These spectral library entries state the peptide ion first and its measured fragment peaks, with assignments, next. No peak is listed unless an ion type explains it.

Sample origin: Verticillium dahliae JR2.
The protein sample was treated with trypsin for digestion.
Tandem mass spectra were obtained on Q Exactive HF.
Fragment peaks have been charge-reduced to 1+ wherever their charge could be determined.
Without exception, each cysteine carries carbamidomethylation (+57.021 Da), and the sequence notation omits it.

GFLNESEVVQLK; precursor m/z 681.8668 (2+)
120.081(52) imm F
129.102(12) y1-H2O+
130.086(6) y1-NH3+
147.113(19) y1+
177.102(100) a2+
199.072(2) ES-H2O internal
200.138(3) LN-CO internal
205.097(68) b2+
216.097(6) NE-CO internal
217.082(10) ES internal
226.082(6) NE-H2O internal
228.134(33) LN internal
242.149(2) QL internal
242.186(3) y2-H2O+
244.093(18) NE internal
260.196(21) y2+
316.151(11) SEV internal
318.181(16) b3+
327.203(7) VVQ internal
331.124(2) NES internal
357.178(7) LNE internal
370.243(14) y3-H2O+
371.229(21) y3-NH3+
388.256(33) y3+
445.193(3) ESEV internal
460.169(5) NESE internal
487.323(44) y4+
561.263(6) b5+
586.390(24) y5+
697.426(3) y6-H2O+
715.436(24) y6+
802.466(64) y7+
913.495(12) y8-H2O+
931.506(41) y8+
1028.527(6) y9-NH3+
1045.551(64) y9+
1141.601(3) y10-NH3+
1158.640(14) y10+
Est. probability: 0.99

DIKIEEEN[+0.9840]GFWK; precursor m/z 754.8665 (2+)
120.081(13) imm F
129.102(100) y1-H2O+
130.087(6) y1-NH3+
147.113(12) y1+
159.092(16) imm W
201.124(26) a2+
229.118(5) b2+
242.187(6) IK internal
316.166(2) y2-NH3+
320.126(2) N[+0.9840]GF internal
333.192(20) y2+
339.203(3) b3-H2O+
357.213(5) b3+
452.288(5) b4-H2O+
470.298(14) b4+
480.257(3) y3+
537.283(16) y4+
599.336(3) b5+
652.310(7) y5+
781.356(5) y6+
910.396(12) y7+
1021.427(7) y8-H2O+
1039.439(39) y8+
1134.516(3) y9-H2O+
1152.522(47) y9+
1263.599(4) y10-NH3+
1280.617(47) y10+
1393.702(8) y11+
Est. probability: 0.99